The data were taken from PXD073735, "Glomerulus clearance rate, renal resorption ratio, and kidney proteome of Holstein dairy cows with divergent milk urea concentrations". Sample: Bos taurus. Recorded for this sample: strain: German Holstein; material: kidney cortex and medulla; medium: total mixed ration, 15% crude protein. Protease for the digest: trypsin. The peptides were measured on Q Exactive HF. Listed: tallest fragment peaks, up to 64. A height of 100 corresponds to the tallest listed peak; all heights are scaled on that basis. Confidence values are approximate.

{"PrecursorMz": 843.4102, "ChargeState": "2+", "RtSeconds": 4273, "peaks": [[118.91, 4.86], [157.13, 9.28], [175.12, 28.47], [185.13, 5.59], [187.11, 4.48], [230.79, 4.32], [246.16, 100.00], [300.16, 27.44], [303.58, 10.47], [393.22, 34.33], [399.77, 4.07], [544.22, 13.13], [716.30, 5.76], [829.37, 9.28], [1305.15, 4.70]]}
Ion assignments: y1 +R = 175.12, y2 +A = 246.16, y3 +F = 393.22, y4 +C(triox) = 544.22, y6 +TA = 716.30, b2 +AL = 185.13, b3 +D = 300.16, a2 = 157.13
Best match: ALDVGSGSGILTAC(triox)FAR - 0.90
Modifications: trioxidation on C14 | Calculated mass: 1684.8090 Da | Precursor error: -1.9 ppm | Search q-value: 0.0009 | Source protein: Protein-L-isoaspartate(D-aspartate) O-methyltransferase (PCMT1, P15246) | Observed mass: 1684.806 Da